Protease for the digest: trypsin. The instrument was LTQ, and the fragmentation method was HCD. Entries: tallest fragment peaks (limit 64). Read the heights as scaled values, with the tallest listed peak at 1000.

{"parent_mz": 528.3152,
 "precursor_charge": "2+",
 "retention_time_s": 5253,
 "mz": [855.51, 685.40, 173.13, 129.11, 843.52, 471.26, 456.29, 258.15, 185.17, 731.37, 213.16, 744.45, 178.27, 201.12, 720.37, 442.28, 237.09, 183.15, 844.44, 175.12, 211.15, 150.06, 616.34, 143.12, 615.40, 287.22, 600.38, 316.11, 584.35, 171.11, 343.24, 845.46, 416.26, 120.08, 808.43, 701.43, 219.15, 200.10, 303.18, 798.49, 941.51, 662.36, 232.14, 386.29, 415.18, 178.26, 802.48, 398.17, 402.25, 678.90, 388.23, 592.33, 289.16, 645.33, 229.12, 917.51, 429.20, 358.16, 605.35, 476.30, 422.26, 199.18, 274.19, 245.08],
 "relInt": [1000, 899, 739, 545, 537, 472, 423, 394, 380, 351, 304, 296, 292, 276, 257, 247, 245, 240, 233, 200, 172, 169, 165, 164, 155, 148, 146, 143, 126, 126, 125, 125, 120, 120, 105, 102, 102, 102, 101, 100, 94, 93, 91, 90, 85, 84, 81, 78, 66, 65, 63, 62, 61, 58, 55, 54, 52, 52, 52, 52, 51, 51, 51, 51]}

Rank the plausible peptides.
SLGITQPALR
Match probability: 0.99

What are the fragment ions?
{"y8": 855.51, "y6": 685.40, "a2": 173.13, "y4": 456.29, "b3": 258.15, "b2": 201.12, "y1": 175.12, "y5": 584.35, "y7": 798.49}

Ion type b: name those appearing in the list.
b2 and b3.

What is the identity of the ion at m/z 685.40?
Ion y6 is the peak at m/z 685.40: the last 6 residues (TQPALR), charge 1+.

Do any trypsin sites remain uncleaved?
No.